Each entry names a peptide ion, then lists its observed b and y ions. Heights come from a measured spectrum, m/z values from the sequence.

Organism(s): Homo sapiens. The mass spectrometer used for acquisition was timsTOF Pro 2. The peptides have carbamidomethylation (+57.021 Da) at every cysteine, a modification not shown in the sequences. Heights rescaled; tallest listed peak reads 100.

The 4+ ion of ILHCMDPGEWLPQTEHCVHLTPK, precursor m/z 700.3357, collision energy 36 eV
524.26	45	b4
595.36	25	y5
655.31	26	b5
675.34	22	y11^2+
723.86	100	y12^2+
770.33	39	b6
780.40	31	y13^2+
873.44	28	y14^2+
924.41	25	b8
1053.45	13	b9
1102.49	21	b18^2+
1239.53	24	b10
1286.58	15	y21^2+

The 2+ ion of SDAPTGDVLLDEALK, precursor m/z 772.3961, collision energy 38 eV
274.10	32	b3
331.23	42	y3
371.16	45	b4
460.28	12	y4
472.20	20	b5
529.23	19	b6
575.30	100	y5
644.25	16	b7
688.39	43	y6
743.32	26	b8
801.47	65	y7
856.40	18	b9
900.54	36	y8
969.49	23	b10
1015.57	34	y9
1072.59	37	y10
1173.64	37	y11
1270.69	26	y12
1284.60	25	b13
1341.73	17	y13

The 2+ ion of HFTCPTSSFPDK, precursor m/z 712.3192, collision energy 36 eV
262.14	63	y2
285.13	100	b2
359.19	69	y3
386.18	81	b3
506.26	62	y4
546.21	81	b4
643.27	5	b5
744.31	51	b6
831.35	75	b7
878.43	55	y8
918.38	53	b8
1038.46	87	y9
1065.45	44	b9
1139.50	57	y10
1286.57	46	y11

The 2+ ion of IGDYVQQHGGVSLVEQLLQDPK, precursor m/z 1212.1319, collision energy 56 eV
244.17	40	y2
548.27	25	b5
600.34	64	y5
676.33	33	b6
804.39	100	b7
841.48	29	y7
941.45	30	b8
970.52	22	y8
1069.59	39	y9

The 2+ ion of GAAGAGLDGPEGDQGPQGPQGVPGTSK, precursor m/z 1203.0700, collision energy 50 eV
489.27	93	y5
870.47	83	y9
927.49	76	y10
953.43	65	b12
1068.46	100	b13
1196.52	63	b14
1253.54	65	b15

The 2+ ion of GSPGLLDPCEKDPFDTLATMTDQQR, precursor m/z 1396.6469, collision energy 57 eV
640.33	100	b7
879.40	95	y7
950.44	67	y8
1154.55	62	b11
1279.59	33	y11

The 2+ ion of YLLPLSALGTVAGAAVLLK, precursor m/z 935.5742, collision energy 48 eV
277.15	82	b2
373.28	60	y3
390.24	64	b3
487.29	39	b4
543.39	55	y5
614.42	67	y6
671.45	76	y7
687.41	54	b6
742.48	25	y8
758.44	49	b7
841.55	23	y9
871.53	52	b8
928.55	29	b9
942.60	48	y10
999.62	84	y11
1112.70	100	y12
1183.74	14	y13
1270.77	34	y14
1383.86	21	y15
1480.91	28	y16

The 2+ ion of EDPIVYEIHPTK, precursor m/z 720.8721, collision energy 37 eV
245.08	40	b2
342.13	47	b3
345.21	71	y3
455.21	43	b4
482.27	27	y4
554.28	54	b5
595.36	64	y5
717.35	25	b6
724.40	40	y6
887.46	51	y7
959.47	64	b8
986.53	100	y8
1099.61	31	y9
1196.67	50	y10

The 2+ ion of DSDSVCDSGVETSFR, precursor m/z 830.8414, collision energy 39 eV
318.09	71	b3
405.13	40	b4
409.22	57	y3
504.19	65	b5
510.27	59	y4
639.31	100	y5
738.38	32	y6
795.40	37	y7
866.28	19	b8
882.43	44	y8
997.46	50	y9
1151.42	21	b11
1157.49	67	y10
1256.56	23	y11

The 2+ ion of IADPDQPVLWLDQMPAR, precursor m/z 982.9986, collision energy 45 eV
343.21	53	y3
640.29	100	b6
717.33	62	y6
830.42	39	y7
836.41	32	b8
949.50	90	b9
1016.50	60	y8
1248.66	44	b11
1325.70	35	y11

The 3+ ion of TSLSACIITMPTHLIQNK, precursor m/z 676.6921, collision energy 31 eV
302.17	64	b3
389.21	70	y3
475.77	60	y8^2+
541.29	88	y9^2+
591.82	13	y10^2+
615.38	52	y5
648.36	43	y11^2+
704.90	100	y12^2+
733.35	36	b7
752.44	24	y6
784.92	67	y13^2+
820.43	33	b15^2+
820.44	52	y14^2+
853.49	37	y7
863.95	21	y15^2+
920.49	53	y16^2+
947.49	70	b9
950.54	47	y8
964.01	44	y17^2+
1081.58	43	y9
1182.63	78	y10
1408.80	18	y12

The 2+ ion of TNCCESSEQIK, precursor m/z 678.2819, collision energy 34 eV
216.10	100	b2
604.33	65	y5
691.36	23	y6
820.40	65	y7
980.44	53	y8
1140.47	60	y9
1254.51	15	y10

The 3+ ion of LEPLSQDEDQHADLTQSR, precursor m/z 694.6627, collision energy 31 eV
604.34	35	y5
650.30	50	y11^2+
707.81	81	y12^2+
719.37	34	y6
771.84	58	y13^2+
790.41	36	y7
815.36	69	y14^2+
871.90	61	y15^2+
912.43	38	b8
920.43	100	y16^2+
927.46	25	y8
1170.55	39	y10
1414.62	26	y12

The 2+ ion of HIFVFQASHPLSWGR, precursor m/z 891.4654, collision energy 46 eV
398.22	37	b3
497.29	56	b4
715.39	51	y6
772.41	52	b6
843.45	62	b7
939.48	43	y8
1010.52	81	y9
1285.64	66	y11
1364.71	54	b12
1384.71	100	y12